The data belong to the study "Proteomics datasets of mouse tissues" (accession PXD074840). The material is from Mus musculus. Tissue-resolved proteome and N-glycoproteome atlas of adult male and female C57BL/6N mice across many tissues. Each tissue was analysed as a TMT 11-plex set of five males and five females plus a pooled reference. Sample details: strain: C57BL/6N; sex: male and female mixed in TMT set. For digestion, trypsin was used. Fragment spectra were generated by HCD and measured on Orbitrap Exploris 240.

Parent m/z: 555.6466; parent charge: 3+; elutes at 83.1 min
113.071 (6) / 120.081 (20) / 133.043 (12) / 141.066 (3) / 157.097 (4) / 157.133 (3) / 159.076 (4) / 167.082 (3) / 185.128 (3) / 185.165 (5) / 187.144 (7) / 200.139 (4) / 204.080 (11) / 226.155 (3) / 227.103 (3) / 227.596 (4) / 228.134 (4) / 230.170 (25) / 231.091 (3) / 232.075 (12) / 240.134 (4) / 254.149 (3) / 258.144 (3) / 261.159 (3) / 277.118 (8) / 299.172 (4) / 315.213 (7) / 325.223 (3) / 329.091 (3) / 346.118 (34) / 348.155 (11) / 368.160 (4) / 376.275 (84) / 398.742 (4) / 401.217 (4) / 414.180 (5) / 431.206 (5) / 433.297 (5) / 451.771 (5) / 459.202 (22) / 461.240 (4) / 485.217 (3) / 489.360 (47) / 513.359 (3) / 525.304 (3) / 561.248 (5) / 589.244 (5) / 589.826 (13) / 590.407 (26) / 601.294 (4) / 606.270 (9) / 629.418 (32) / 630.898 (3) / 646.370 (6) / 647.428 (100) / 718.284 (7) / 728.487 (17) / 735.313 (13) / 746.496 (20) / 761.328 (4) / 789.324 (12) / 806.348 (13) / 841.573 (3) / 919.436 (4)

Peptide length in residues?
13 amino acid residues.

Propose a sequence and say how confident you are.
C[Carbamidomethyl]ANLFEALVGTLK[TMT6plex] [confident]

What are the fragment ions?
- 376.28: y1
- 489.36: y2
- 590.41: y3
- 647.43: y4
- 746.50: y5
- 232.08: b2
- 346.12: b3
- 459.20: b4
- 606.27: b5
- 735.31: b6
- 806.35: b7
- 919.44: b8
- 629.42: y4-H2O
- 315.21: y4-H2O^2
- 728.49: y5-H2O
- 841.57: y6-H2O
- 329.09: b3-NH3
- 589.24: b5-NH3
- 718.28: b6-NH3
- 789.32: b7-NH3
- 133.04: a1
- 204.08: a2
- 431.21: a4
- 141.07: internal GT-H2O
- 157.10: internal VG
- 157.13: internal AL-CO
- 159.08: internal GT
- 185.13: internal AL
- 200.14: internal NL-CO
- 228.13: internal NL
- 240.13: internal VGT-H2O
- 258.14: internal VGT
- 261.16: internal LF
- 277.12: internal FE
- 299.17: internal ANL
- 348.16: internal FEA
- 461.24: internal LFEA
- 120.08: Imm-F
- 230.17: whole tag

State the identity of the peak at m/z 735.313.
m/z 735.313 = b6; the first 6 residues (CANLFE), charge 1+.

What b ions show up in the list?
b2, b3, b4, b5, b6, b7 and b8.